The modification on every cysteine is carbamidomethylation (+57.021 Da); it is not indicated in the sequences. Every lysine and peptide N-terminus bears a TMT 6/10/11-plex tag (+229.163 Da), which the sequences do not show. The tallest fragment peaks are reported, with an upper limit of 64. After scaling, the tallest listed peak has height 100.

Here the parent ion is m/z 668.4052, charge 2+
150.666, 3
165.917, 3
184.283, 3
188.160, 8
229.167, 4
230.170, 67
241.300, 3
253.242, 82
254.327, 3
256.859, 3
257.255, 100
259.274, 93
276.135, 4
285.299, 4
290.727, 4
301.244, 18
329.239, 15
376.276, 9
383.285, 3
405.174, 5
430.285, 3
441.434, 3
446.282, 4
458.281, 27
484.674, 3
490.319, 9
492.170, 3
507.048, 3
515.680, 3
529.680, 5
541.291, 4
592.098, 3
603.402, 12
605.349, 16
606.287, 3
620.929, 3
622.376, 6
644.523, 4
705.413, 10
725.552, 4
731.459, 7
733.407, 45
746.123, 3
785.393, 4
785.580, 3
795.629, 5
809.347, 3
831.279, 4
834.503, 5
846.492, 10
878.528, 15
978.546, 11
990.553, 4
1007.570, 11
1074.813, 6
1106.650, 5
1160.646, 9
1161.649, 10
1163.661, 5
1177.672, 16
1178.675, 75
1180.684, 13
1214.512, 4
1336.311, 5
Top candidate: VEFQINK
Confidence: very strong
Chemical formula: C56[13C]8H104N12[15N]2O16; Intensity explained: 34%; Bonds covered: 6 of 6; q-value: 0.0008; Protein match: Protein DEK (MGAL_10B037649, A0A8B6DCF7); Position in protein: 178-184; Organism: Mytilus galloprovincialis; Observed mass: 1334.796 Da; Order taken from the database: none
Marked peaks: {"y1": 376.276, "y2": 490.319, "y3": 603.402, "y4": 731.459, "y5": 878.528, "y6": 1007.570, "b1": 329.239, "b2": 458.281, "b3": 605.349, "b4": 733.407, "b5": 846.492, "y6-NH3": 990.553, "a1": 301.244, "a2": 430.285, "a4": 705.413, "EFQ internal": 405.174, "intact tag": 230.170}

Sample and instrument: The biological material was derived from Mytilus galloprovincialis. Conditions of this sample: run type: fraction series; material: gills; mixed conditions: control, solvent control (acetone) and TDCPP 10 µg/L at 7 and 28 days; extract: high pH reversed-phase peptide fraction; fraction: fraction 6. Digest: trypsin. Which instrument? LTQ Orbitrap Elite.